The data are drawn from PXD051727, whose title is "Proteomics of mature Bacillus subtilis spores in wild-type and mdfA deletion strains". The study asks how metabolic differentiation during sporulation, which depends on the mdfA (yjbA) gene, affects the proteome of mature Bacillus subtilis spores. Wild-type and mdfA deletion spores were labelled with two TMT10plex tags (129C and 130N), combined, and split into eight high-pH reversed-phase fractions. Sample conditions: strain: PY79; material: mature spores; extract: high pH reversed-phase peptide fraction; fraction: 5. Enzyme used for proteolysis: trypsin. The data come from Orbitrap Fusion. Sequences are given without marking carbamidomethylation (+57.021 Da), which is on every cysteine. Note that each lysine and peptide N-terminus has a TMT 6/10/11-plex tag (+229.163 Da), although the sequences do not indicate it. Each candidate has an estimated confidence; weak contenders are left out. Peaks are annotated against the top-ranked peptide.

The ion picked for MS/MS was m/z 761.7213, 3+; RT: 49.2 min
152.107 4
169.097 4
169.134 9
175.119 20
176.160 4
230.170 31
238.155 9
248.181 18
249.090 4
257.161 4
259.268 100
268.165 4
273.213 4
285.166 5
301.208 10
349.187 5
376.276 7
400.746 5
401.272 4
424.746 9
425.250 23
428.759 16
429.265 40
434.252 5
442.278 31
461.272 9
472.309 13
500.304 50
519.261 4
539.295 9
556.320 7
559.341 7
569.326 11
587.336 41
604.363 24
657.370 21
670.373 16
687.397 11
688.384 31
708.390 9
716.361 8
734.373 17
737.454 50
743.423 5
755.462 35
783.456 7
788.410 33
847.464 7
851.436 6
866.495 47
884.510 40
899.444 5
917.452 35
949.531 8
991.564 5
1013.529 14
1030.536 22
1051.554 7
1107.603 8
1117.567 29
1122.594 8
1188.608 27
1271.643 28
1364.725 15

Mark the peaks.
y1 +R = 175.12; y4 +PAV = 442.28; y5 +N = 556.32; y6 +T = 657.37; y7 +M = 788.41; y8 +E = 917.45; y9 +L = 1030.54; y10 +S = 1117.57; y11 +A = 1188.61; b1 +A = 301.21; b2 +Q = 429.27; b3 +A = 500.30; b4 +S = 587.34; b5 +M(+15.99) = 734.37; y2-NH3 = 257.16; y4-NH3 = 425.25; y5-NH3 = 539.30; y8-H2O = 899.44; y12-CH4SO = 1271.64; b4-H2O = 569.33; b5-CH4SO = 670.37; b5-H2O = 716.36; b6-CH4SO = 783.46; b7-CH4SO = 884.51; a1 = 273.21; a2 = 401.27; a3 = 472.31; a4 = 559.34; int PA = 169.10; int TM(+15.99) = 249.09; int PAV = 268.17; tag ion = 230.17

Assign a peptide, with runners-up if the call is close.
AQASM(+15.99)LTM(+15.99)ASLEMTNPAVR (confidence 0.90)

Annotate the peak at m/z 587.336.
m/z 587.336 is due to b4, that is, the first 4 residues (AQAS), charge 1+.

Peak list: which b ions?
b1, b2, b3, b4 and b5.

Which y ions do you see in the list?
y1, y4, y5, y6, y7, y8, y9, y10 and y11.

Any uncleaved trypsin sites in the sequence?
It has none.